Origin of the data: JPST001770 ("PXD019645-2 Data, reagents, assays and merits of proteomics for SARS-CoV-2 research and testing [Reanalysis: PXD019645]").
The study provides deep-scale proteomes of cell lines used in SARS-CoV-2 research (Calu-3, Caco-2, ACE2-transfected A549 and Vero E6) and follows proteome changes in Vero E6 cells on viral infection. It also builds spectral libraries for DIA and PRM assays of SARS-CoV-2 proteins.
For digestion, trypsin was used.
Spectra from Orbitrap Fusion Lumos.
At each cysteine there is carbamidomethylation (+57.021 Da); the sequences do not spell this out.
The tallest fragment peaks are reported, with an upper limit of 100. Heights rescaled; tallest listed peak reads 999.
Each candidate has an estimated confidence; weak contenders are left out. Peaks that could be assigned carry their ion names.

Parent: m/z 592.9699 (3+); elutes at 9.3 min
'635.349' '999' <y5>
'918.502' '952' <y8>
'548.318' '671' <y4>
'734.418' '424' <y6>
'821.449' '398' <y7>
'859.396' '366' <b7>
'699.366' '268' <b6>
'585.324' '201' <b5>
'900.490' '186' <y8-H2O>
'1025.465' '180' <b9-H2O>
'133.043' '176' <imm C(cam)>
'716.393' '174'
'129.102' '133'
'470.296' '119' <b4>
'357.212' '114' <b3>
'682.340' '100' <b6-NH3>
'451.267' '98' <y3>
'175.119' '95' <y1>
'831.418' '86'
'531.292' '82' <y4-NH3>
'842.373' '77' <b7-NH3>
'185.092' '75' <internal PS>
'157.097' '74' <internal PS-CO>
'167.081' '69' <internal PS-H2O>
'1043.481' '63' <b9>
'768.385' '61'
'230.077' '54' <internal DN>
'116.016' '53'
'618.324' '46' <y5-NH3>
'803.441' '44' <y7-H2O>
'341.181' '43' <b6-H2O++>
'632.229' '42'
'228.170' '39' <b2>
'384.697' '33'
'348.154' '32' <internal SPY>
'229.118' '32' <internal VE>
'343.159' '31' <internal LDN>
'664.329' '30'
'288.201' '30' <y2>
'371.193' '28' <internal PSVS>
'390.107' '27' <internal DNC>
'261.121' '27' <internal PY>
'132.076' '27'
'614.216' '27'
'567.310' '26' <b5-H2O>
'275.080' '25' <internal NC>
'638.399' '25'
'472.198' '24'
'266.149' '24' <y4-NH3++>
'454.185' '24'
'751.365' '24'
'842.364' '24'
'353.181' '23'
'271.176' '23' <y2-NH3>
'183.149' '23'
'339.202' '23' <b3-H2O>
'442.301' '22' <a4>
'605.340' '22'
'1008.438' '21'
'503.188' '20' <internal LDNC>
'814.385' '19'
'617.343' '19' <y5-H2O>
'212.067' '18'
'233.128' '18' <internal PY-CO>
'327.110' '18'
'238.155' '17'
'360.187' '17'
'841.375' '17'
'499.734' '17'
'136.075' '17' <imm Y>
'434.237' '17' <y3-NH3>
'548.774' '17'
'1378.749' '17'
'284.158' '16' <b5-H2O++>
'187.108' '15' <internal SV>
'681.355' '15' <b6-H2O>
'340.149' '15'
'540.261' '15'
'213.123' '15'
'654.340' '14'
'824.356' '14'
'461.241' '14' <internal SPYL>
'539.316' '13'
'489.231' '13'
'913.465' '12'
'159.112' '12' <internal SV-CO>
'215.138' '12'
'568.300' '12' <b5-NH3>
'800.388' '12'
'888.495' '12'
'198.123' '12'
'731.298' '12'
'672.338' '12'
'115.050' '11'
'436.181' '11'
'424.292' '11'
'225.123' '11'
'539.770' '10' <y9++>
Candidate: KVELDNCPSVSPYLR
Estimated confidence: 99%
Modified residues: only the fixed ones
Chemical formula: C77H125N21O25S
Monoisotopic mass: 1775.8876 Da
Share of listed intensity explained: 84%
Neutral mass: 1775.888 Da
Stretches of unproven order: K1-V2